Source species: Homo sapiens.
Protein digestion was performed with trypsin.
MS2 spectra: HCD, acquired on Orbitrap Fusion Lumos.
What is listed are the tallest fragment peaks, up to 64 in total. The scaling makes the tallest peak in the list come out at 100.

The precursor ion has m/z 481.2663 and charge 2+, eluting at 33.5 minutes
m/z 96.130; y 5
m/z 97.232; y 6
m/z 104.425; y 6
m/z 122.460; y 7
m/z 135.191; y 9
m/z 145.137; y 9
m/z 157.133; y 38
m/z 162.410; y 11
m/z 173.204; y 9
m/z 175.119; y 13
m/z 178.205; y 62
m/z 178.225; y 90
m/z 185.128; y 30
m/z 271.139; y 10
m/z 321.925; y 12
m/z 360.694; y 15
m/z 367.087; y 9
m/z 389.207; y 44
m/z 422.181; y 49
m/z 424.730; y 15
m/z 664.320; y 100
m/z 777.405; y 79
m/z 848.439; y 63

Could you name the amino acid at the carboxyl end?
The residue is arginine (R).

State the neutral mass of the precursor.
Applying (m/z − 1.00728) × 2 yields 960.518 Da.

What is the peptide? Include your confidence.
IAIK[GG]SC[Carbamidomethyl]R [99%]

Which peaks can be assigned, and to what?
* 157.13 = a2
* 175.12 = y1
* 185.13 = b2
* 389.21 = y5 2+
* 422.18 = y3
* 424.73 = y6 2+
* 664.32 = y4
* 777.41 = y5
* 848.44 = y6

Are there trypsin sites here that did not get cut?
No, none.

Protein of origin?
Inhibitor of nuclear factor kappa-B kinase subunit alpha (CHUK, O15111), residues 41 to 47.

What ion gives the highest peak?
m/z 664.320 is y4: the last 4 residues (KSCR), charge 1+.

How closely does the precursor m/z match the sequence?
The computed m/z is 481.2660; the error is therefore +0.6 ppm.